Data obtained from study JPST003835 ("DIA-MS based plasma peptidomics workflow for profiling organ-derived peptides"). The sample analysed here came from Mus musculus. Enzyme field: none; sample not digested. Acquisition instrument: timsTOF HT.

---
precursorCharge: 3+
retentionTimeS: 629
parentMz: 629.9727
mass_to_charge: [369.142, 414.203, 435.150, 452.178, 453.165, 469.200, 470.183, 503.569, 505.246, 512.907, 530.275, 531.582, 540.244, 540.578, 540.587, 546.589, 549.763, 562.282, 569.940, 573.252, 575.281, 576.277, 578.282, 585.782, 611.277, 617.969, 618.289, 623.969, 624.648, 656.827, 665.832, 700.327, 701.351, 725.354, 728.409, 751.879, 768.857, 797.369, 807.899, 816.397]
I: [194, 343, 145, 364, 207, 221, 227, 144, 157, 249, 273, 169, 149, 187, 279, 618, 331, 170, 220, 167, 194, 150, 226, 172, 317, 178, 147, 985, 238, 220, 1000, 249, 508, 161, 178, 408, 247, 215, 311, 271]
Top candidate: QQETAAAETETRTHTLT, strong
Theoretical neutral mass: 1886.8970 Da | From protein: Neurosecretory protein VGF (Vgf, Q0VGU4) | Taxon: Mus musculus | Order taken from the database: T9-T11, R12-T17
Peak assignments: 369.142 b(3)-NH3, 469.200 b(4)-H2O, 470.183 b(4)-NH3, 530.275 y(9)(2+), 540.244 b(5)-H2O, 611.277 b(6)-H2O, 623.969 precursor-H2O(3+), 656.827 y(12)-H2O(2+), 665.832 y(12)(2+), 700.327 b(7), 701.351 y(13)(2+), 728.409 y(6), 751.879 y(14)(2+), 768.857 b(14)-H2O(2+), 816.397 y(15)(2+)